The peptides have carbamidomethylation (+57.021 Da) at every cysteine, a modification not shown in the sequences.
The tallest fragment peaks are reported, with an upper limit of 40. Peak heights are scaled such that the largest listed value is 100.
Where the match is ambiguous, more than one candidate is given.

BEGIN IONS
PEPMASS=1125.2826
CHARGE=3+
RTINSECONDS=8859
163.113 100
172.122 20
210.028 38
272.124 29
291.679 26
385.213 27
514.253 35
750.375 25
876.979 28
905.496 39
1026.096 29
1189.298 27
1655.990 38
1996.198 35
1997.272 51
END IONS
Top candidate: DVGLEVLDNALLALQGPTAAQVLQAGVADDLRK - tentative, 60%
Neutral mass: 3372.826 Da
Assignments: 272.124 [b3+] | 385.213 [b4+] | 514.253 [b5+] | 876.979 [y17++] | 905.496 [y18++]

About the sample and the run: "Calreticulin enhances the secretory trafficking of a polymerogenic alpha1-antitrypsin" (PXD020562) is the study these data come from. Species sampled: Homo sapiens. Experimental condition: strain: Huh7.5; material: hepatoma cells; treatment: transfected with eYFP-ATZ; extract: GFP-Trap pull-down of eYFP-ATZ. The protease here was trypsin. Fragmented using HCD.